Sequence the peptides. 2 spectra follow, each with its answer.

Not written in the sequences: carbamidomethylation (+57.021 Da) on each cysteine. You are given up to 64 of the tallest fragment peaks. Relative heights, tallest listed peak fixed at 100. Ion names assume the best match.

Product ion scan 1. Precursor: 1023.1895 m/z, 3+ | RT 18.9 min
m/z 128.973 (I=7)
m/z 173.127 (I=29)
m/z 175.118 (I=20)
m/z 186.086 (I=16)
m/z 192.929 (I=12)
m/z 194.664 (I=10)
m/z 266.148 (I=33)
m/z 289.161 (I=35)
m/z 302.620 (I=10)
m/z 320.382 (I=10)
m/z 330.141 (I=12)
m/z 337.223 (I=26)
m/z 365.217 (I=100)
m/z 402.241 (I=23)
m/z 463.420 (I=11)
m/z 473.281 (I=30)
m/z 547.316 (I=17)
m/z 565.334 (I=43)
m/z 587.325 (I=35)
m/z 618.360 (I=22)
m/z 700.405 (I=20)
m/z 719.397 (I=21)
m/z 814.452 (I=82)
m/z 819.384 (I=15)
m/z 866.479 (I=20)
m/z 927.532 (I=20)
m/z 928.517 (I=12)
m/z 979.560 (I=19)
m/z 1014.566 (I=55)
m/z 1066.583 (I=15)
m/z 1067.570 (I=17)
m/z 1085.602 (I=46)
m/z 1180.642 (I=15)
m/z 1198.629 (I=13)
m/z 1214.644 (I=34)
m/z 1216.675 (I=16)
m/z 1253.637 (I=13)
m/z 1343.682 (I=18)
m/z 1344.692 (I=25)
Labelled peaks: 173.127 = a(2)+; 175.118 = y(1)+; 186.086 = int(GQ); 266.148 = int(PPA); 289.161 = y(2)+; 330.141 = int(SGGQ); 365.217 = int(VPPA); 402.241 = y(3)+; 473.281 = y(4)+; 547.316 = b(6)-H2O+; 565.334 = b(6)+; 587.325 = y(5)+; 700.405 = y(6)+; 719.397 = b(8)+; 814.452 = y(7)+; 927.532 = y(8)+; 1014.566 = y(9)+; 1066.583 = b(11)+; 1085.602 = y(10)+; 1214.644 = y(11)+; 1343.682 = y(12)+; 1344.692 = y(12)+ isotope
ID: TVPPAVPGVTFLSGGQSEEEASLNLNAINR
Probability correct: 0.99
Not ruled out: nothing close
Modifications: none
Intensity explained: 75%
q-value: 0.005

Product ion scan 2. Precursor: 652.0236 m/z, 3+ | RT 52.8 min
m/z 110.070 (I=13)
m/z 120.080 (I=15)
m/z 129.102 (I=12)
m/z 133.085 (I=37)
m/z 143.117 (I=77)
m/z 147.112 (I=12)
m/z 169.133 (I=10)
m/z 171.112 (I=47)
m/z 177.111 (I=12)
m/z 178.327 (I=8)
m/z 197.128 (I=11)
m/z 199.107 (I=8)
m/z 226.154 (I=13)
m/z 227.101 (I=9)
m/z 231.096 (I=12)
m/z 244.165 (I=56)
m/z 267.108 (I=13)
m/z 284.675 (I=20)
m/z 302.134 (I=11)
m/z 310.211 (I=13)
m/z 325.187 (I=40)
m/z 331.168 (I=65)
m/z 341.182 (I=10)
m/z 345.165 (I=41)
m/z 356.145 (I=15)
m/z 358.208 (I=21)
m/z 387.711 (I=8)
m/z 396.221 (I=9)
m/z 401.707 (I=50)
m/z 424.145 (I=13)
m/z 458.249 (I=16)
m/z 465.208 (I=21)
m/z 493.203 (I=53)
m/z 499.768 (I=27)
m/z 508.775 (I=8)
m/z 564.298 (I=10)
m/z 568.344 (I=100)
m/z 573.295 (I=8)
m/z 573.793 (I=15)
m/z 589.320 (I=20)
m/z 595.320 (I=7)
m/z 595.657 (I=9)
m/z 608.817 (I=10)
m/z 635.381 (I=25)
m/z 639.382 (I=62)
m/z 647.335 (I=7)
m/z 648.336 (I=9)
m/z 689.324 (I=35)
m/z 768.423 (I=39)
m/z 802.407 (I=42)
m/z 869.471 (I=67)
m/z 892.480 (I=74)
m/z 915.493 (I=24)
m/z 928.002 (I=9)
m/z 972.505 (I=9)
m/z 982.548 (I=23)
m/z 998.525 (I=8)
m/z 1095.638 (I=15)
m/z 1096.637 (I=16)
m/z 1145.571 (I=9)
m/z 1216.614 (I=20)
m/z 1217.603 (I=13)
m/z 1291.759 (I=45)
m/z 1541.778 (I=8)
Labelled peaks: 110.070 = imm H; 129.102 = y(1)-H2O+; 143.117 = a(2)+; 147.112 = y(1)+; 169.133 = int(PV-CO); 171.112 = b(2)+; 197.128 = int(PV); 199.107 = int(PE-CO); 226.154 = y(2)-H2O+; 227.101 = int(PE); 231.096 = int(TE); 244.165 = y(2)+; 267.108 = int(EH); 284.675 = y(5)++; 302.134 = int(TEA); 310.211 = int(PVL); 325.187 = int(PLN); 341.182 = y(3)-NH3+; 356.145 = int(PEE); 358.208 = y(3)+; 396.221 = int(APLN); 493.203 = int(PEEH); 568.344 = y(5)+; 595.320 = y(16)+++; 595.657 = y(16)+++ isotope; 639.382 = y(6)+; 689.324 = int(PEEHPV); 768.423 = y(7)+; 869.471 = y(8)+; 892.480 = y(16)++; 928.002 = y(17)++; 972.505 = b(9)+; 982.548 = y(9)+; 1095.638 = y(10)+; 1096.637 = y(10)+ isotope; 1291.759 = y(12)+
ID: VAPEEHPVLLTEAPLNPK
Probability correct: 0.99
Not ruled out: nothing close
Modifications: none
Intensity explained: 64%
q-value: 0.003

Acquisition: Cleavage enzyme: trypsin. Spectrometer: Orbitrap Fusion Lumos.